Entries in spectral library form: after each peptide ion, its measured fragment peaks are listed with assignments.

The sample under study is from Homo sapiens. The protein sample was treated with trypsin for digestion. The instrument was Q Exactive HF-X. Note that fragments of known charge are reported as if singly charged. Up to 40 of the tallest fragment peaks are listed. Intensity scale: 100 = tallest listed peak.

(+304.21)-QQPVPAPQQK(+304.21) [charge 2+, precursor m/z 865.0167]
226.119 5 int. QP
230.170 13
233.180 5
305.214 13 intact tag
354.177 6 int. PQQ
388.288 5
403.251 4
405.279 10 a1
433.273 51 b1
450.300 6
451.320 24 y1
533.337 13 a2
561.332 62 b2
579.380 16 y2
644.355 6
650.373 3
658.385 13 b3
707.437 4 y3
729.459 25 a4
757.454 52 b4
769.455 3
804.491 100 y4
812.443 7
817.462 8
875.529 8 y5
898.550 3
925.543 8 b6
926.548 12
956.557 3
972.580 33 y6
973.583 54
1071.651 3 y7
1169.705 16
1278.746 4
1280.739 5
1551.865 5
1568.892 18
1573.907 20
1713.004 4
1730.032 22
P(correct): 0.99

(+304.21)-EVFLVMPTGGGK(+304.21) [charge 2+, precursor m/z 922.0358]
110.072 16
120.081 7 Imm-F
136.076 7
175.119 17
230.170 41
232.177 10
233.180 13
300.437 8
300.452 10
305.214 36 intact tag
323.225 11
388.287 12
406.263 11 a1
434.257 72 b1
451.320 52 y1
505.331 13 a2
508.343 7 y2
525.450 29
533.326 54 b2
564.405 7
622.385 20 y4
652.399 12 a3
680.394 98 b3
723.433 9 y5
731.524 18
765.485 16 a4
793.479 98 b4
820.486 100 y6
864.553 9 a5
871.485 7
892.547 68 b5
951.526 40 y7
1023.585 13 b6
1050.598 12 y8
1163.588 9
1262.659 10
1664.914 12
1669.935 10
1687.952 11
1825.054 17
P(correct): 0.99

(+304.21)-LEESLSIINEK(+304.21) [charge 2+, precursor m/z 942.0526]
110.072 12
120.081 8
124.087 7
175.119 14
230.170 50
232.177 10
233.180 18
305.214 48 intact tag
323.225 15
388.288 22
390.304 10 a1
404.284 8
418.299 27 b1
434.257 9
451.320 100 y1
547.342 22 b2
562.354 8 y2-H2O
580.363 30 y2
675.400 10
676.383 18 b3
694.407 27 y3
711.404 13
712.407 40
746.439 8
763.417 22 b4
807.492 21 y4
827.434 19
858.490 7 b5-H2O
874.496 8
876.501 19 b5
924.449 12
945.522 15 b6-H2O
963.532 30 b6
1007.609 12 y6
1058.607 23 b7-H2O
1076.616 9 b7
1189.699 13 b8
1721.966 20
1726.980 31
1883.099 34 parent
P(correct): 0.99

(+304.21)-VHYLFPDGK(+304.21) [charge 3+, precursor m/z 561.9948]
110.072 100 Imm-H
120.081 4 Imm-F
136.076 17 Imm-Y
155.082 3
156.077 6
167.093 10
229.230 1
230.170 3
233.180 1
246.135 2
264.146 10
292.140 2
305.214 4 intact tag
323.225 5
376.288 5 a1
404.283 18 b1
408.227 1
451.321 1 y1
463.283 1
508.342 5 y2
513.347 4 a2
533.326 7
541.342 27 b2
604.363 5
610.353 2
623.369 4 y3
647.406 1
676.410 3 a3
681.390 1
704.406 8 b3
718.387 2
719.390 59
720.422 2 y4
720.428 4
804.480 4
817.490 2 b4
832.475 14
929.530 3
986.549 4
1086.660 2
P(correct): 0.99

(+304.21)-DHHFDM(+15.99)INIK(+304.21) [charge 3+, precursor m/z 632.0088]
110.072 100 Imm-H
120.081 9 Imm-F
175.119 5
230.170 12
233.180 4
257.140 5 int. HF-CO
258.098 5
263.070 4 int. DM(+15.99)
275.125 8 int. HH
285.135 6 int. HF
305.214 11 intact tag
323.225 9
324.683 5
382.152 4
388.288 6
400.161 6 int. HFD
410.138 5 int. FDM(+15.99)
420.242 53 b1
451.321 53 y1
529.307 18 a2
537.222 6 int. HHFD
539.290 5 b2-H2O
557.301 75 b2
564.405 17 y2
666.365 25 a3
676.350 5 b3-H2O
678.449 26 y3
694.360 43 b3
791.533 7 y4
813.434 14 a4
841.429 13 b4
874.571 6 y5-CH4SO
938.446 9 b5-H2O
956.456 61 b5
989.597 7 y6-CH4SO
1039.493 24 b6-CH4SO
1103.491 20 b6
1124.583 4
1136.665 4 y7-CH4SO
1266.617 11 b8-CH4SO
P(correct): 0.99